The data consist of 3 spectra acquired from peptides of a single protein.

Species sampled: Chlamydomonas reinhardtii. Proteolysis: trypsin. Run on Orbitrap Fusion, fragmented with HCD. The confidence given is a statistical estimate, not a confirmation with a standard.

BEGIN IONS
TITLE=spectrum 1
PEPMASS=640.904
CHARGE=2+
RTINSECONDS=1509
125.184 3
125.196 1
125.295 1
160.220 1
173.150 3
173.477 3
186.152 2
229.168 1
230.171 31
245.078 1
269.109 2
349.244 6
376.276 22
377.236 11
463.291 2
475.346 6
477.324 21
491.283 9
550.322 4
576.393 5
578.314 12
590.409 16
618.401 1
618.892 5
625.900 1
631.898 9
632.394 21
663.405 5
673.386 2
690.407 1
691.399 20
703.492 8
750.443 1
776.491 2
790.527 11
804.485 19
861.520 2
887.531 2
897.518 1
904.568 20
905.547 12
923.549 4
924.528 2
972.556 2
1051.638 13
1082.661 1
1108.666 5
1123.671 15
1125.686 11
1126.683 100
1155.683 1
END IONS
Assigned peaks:
230.17: whole tag
376.28: y1
632.39: precursor-NH3++
477.32: y2
691.40: b4
904.57: y6
804.49: b5
590.41: y3
578.31: b3
377.24: b1
790.53: y5
631.90: precursor-H2O++
491.28: b2
703.49: y4
349.24: a1
663.41: a4
550.32: a3
776.49: a5
463.29: a2
673.39: b4-H2O
Best hit: (tmt)-FNSLITK(tmt), 99%

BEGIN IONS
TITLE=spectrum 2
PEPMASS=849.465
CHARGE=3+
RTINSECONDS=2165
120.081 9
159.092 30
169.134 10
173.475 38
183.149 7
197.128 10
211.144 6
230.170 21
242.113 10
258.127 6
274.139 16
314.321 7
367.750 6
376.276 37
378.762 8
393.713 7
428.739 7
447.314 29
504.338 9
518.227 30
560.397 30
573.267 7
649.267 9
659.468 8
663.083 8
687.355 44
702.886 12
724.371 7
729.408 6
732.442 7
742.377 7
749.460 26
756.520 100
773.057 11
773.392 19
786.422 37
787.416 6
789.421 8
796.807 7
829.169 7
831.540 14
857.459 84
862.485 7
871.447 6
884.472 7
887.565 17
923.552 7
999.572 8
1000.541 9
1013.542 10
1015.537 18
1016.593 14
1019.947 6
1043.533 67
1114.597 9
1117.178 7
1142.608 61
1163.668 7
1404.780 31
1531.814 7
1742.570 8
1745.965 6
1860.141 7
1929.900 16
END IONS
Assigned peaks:
756.52: y5
857.46: b6
1043.53: b7
1142.61: b8
687.36: b4
376.28: y1
786.42: b5
1404.78: y11
518.23: int(PGSFE)
159.09: imm. W
560.40: y3
447.31: y2
230.17: whole tag
1015.54: a7
887.57: y6
1016.59: y7
702.89: y11++
197.13: int(VP)
169.13: int(VP-CO)
242.11: int(PGS)
649.27: int(PGSFEM)
120.08: imm. F
999.57: y7-NH3
659.47: y4
378.76: y5++
1163.67: y8
Best hit: (tmt)-ENVDVAWVPGSFEMPVIAK(tmt), 99%

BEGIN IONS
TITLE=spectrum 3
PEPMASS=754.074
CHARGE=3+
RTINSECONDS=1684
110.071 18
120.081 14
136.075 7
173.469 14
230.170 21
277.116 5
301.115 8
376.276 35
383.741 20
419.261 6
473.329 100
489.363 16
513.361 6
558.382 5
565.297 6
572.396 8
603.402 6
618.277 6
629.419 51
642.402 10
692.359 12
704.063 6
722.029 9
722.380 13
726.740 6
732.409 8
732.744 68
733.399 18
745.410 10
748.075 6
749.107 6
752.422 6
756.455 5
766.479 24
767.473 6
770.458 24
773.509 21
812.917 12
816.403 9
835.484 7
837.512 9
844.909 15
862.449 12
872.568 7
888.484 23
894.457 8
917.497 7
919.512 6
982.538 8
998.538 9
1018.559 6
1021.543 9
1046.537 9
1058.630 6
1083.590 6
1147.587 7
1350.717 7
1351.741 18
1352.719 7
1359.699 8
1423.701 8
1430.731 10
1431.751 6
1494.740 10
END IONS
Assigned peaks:
473.33: y2
732.74: precursor-CH4SO+++
629.42: y4
376.28: y1
766.48: y5
770.46: b6
230.17: whole tag
383.74: y5++
110.07: imm. H
844.91: b14++
120.08: imm. F
1494.74: b12
1430.73: b12-CH4SO
642.40: b4
816.40: b13++
1046.54: b8
837.51: y6
1359.70: b11-CH4SO
894.46: b15++
982.54: b8-CH4SO
1423.70: b11
572.40: y3
917.50: b7
1147.59: b9
513.36: b3
1083.59: b9-CH4SO
419.26: y6++
748.08: precursor-H2O+++
277.12: int(FE)
Best hit: (tmt)-GLLEGAM(ox)ETFEAHGVPK(tmt), 99%

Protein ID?
6,7-dimethyl-8-ribityllumazine synthase (CHLRE_02g088850v5, A8I8Z1).

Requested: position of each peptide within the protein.
FNSLITK (85-91), GLLEGAMETFEAHGVPK (92-108), ENVDVAWVPGSFEMPVIAK (109-127).

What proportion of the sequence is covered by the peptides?
Sequence coverage is 19% (43 of 224 residues).